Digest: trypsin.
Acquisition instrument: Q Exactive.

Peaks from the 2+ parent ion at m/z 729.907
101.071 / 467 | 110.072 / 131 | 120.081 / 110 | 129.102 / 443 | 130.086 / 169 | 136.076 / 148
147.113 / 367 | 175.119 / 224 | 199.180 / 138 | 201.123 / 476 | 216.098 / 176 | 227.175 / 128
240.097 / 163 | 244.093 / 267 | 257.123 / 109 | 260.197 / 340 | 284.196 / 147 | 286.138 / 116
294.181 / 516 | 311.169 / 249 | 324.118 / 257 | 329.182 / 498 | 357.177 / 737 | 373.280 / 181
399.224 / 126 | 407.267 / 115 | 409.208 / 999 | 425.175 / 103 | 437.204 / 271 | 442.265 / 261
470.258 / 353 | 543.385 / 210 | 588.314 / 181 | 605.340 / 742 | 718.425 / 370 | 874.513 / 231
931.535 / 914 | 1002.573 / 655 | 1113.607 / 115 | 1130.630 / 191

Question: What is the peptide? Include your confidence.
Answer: LSQQAGGVLPGLYR
Probability: 99%

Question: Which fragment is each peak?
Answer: 101.071 is Imm-Q; 136.076 is Imm-Y; 175.119 is y1; 201.123 is b2; 216.098 is internal SQ; 257.123 is internal QQ; 311.169 is b3-H2O; 329.182 is b3; 588.314 is y5-NH3; 605.340 is y5; 718.425 is y6; 874.513 is y8; 931.535 is y9; 1002.573 is y10; 1113.607 is y11-NH3; 1130.630 is y11

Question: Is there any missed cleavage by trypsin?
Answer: No, none.

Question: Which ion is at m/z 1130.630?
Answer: The m/z 1130.630 peak is y11, meaning the last 11 residues (QAGGVLPGLYR), charge 1+.